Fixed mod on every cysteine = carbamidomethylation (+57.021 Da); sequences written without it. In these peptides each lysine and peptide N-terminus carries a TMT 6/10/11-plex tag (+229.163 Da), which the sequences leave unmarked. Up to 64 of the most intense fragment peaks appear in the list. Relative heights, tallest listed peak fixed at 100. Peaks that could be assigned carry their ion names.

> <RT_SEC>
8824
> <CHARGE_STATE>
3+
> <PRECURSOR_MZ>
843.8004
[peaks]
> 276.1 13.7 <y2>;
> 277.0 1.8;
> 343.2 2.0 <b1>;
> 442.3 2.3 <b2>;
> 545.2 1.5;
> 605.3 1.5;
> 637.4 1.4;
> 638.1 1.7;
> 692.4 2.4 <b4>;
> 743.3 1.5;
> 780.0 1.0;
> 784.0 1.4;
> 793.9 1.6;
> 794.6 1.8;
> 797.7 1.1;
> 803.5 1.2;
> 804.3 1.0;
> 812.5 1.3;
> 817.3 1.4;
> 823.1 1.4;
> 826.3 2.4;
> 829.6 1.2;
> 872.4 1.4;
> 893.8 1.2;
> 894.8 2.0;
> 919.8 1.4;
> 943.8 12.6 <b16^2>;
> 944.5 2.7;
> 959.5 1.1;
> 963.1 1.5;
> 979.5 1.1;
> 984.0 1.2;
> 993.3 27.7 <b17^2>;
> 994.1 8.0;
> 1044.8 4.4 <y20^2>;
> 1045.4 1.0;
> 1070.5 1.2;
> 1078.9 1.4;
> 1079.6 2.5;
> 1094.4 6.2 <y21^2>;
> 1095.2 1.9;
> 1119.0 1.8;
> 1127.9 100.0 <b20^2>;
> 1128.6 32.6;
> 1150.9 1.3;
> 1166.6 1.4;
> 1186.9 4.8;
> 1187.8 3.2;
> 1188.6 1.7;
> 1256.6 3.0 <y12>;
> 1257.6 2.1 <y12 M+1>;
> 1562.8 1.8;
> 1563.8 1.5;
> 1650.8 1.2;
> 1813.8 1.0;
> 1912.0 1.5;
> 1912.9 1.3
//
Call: IVYSPVAGTRPSESIVVPGN(deam)TR
ID confidence: 0.99
Modified residues: deamidation on N20
Monoisotopic mass: 2528.3801 Da
Precursor error: -0.3 ppm
Share of listed intensity explained: 61%
Bonds covered: 7 of 21
Observed mass: 2528.379 Da
Order not shown by the fragments: Y3-S4, P5-R10, P11-V16, P18-N20, T21-R22

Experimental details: Origin (species): Mus musculus. The proteins underwent trypsin digestion. Tandem mass spectra were obtained on Orbitrap Fusion Lumos by means of CID fragmentation. Fragment tolerance: 0.5 m/z.